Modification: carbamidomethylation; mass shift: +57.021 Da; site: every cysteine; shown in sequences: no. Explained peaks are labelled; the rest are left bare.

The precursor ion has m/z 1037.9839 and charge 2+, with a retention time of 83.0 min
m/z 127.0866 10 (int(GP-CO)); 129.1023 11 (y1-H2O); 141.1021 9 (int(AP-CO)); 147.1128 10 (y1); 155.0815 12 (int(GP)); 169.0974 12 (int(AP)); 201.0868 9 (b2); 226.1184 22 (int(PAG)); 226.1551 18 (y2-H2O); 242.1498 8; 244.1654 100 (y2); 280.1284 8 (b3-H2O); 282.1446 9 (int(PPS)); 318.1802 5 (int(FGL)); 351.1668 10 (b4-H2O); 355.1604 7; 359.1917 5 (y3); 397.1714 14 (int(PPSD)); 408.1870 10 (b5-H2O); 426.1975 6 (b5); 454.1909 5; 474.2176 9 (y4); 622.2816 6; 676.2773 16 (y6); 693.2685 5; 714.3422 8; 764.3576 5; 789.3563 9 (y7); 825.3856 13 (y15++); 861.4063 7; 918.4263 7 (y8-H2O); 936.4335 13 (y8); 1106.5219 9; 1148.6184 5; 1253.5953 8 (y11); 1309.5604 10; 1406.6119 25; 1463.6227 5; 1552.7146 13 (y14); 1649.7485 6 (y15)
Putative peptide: EAPAGPPSDFGLFLSDDDPK
Reliability: 99%
Modified residues: none
Precursor mass error: +0.1 ppm
Bond coverage: 11 of 19
Protein: Talin-1 (TLN1, Q9Y490)
Protein positions: 38-57
Protein's organism: Homo sapiens
Neutral mass: 2073.953 Da
Order taken from the database: E1-A2, P3-G5, P7-D9, F10-L12, S15-D16

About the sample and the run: The sample was obtained from Homo sapiens. Sample conditions: clinical group: histologically normal; time: fetal; material: placenta; extract: basic reversed-phase peptide fractionation; method: basic reversed-phase fractionation, LTQ Orbitrap Elite; fraction: 05. The fragmentation method was HCD.